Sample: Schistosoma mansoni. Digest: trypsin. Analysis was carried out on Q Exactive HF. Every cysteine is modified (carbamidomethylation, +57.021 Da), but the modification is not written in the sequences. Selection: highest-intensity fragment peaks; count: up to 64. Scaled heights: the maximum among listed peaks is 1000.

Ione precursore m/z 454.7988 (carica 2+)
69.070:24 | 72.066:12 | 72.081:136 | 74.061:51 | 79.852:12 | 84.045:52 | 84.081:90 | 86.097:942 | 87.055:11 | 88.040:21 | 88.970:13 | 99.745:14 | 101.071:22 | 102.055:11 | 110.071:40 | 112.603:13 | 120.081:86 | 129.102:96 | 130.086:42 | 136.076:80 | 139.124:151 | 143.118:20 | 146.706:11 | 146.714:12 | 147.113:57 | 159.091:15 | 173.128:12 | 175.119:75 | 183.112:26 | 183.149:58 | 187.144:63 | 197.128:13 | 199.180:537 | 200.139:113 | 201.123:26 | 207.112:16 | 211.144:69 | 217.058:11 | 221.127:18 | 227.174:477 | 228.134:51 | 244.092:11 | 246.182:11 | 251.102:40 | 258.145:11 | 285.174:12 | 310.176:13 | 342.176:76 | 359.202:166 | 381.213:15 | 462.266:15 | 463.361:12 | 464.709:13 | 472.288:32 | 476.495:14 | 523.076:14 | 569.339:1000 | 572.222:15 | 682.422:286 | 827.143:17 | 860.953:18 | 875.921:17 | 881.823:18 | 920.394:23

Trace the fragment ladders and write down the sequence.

The precursor has m/z 454.7988 and charge 2+, which gives a neutral mass of 907.583 Da.

y series, C-terminal residue first, counted from water plus a proton (19.018):
y1 175.119: +156.101 = R
y3 359.202: +184.083 = a gap, perhaps P + S
y4 472.288: +113.086 = L/I
y5 569.339: +97.051 = P
y6 682.422: +113.083 = L/I
Interval from the last y ion to the full peptide (MH+): 226.17 = a gap consistent with L/I + L/I

Together the steps give [gap 226.17]LPL[gap 184.083]R, with each open stretch written as its mass. Leu and Ile weigh the same, so both are written L.

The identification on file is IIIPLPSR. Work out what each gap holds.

The gap of 226.17 is II, calculated 226.168.
The gap of 184.083 is PS, calculated 184.085.
The peptide's calculated mass is 907.585 Da.

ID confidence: very likely
Fragment matches: 175.12 is y1, 359.20 is y3, 472.29 is y4, 569.34 is y5, 285.17 is y5(2+), 682.42 is y6, 227.17 is b2, 342.18 is y3-17, 228.13 is y4-17(2+), 199.18 is a2, 183.15 is internal IP-28, 211.14 is internal IP, 86.10 is immonium L/I